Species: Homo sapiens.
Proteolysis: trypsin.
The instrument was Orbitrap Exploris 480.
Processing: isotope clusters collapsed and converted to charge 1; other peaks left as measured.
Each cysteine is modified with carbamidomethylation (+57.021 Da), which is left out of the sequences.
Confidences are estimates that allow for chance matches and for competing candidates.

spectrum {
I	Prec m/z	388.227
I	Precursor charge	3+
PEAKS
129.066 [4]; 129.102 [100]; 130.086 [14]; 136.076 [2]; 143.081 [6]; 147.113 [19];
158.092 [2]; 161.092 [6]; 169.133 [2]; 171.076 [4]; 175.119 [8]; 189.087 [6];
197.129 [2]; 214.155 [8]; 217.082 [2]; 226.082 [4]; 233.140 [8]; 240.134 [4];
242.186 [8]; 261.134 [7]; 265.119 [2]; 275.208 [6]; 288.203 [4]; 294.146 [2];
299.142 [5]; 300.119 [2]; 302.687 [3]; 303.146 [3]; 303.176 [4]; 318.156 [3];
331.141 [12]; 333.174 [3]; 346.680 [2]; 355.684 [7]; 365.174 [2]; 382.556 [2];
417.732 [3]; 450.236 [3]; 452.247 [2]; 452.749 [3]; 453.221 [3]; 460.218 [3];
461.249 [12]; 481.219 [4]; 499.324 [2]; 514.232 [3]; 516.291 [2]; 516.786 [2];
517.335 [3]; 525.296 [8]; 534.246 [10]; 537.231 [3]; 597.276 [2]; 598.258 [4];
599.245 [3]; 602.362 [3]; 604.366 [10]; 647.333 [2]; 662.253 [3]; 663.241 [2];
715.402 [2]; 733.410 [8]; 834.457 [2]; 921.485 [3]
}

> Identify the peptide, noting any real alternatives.
LKSTESELKK 0.99

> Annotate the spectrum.
129.102	y1-H2O+
130.086	y1-NH3+
147.113	y1+
242.186	b2+
275.208	y2+
302.687	y5++
382.556	prec-NH3+++
417.732	y7++
452.247	y8-H2O++
461.249	y8++
499.324	y4-H2O+
516.291	y9-H2O++
516.786	y9-NH3++
517.335	y4+
525.296	y9++
604.366	y5+
715.402	y6-H2O+
733.410	y6+
834.457	y7+
921.485	y8+

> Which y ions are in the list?
y1, y2, y4, y5, y6, y7, y8 and y9.

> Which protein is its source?
DNA repair protein RAD50 (RAD50, Q92878), residues 712 to 721.

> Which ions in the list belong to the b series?
b2.